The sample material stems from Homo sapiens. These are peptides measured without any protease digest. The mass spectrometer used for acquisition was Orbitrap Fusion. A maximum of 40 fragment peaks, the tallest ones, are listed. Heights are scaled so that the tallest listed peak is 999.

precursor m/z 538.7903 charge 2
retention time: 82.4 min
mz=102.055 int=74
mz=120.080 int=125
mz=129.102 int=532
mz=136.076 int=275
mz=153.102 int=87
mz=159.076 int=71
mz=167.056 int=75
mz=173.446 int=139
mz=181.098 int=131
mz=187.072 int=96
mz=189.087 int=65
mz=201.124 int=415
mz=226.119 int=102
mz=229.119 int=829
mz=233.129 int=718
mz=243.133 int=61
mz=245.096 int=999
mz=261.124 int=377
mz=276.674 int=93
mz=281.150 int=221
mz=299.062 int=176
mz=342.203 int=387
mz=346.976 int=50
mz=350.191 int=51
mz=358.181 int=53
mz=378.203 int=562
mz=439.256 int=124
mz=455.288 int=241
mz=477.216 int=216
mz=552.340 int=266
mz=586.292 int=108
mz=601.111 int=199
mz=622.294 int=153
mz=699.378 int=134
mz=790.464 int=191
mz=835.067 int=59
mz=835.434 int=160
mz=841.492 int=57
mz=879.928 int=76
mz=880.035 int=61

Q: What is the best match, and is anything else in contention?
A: VEILPM[Oxidation]PYV
Match confidence: 0.99
Runners-up: none

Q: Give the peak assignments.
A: 281.150 y2; 378.203 y3; 622.294 y5; 229.119 b2; 342.203 b3; 455.288 b4; 552.340 b5; 699.378 b6; 201.124 a2; 358.181 LPM[Oxidation] internal; 102.055 imm E; 136.076 imm Y

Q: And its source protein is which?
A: Chondroitin sulfate glucuronyltransferase (CHPF2, Q9P2E5), residues 475 to 483.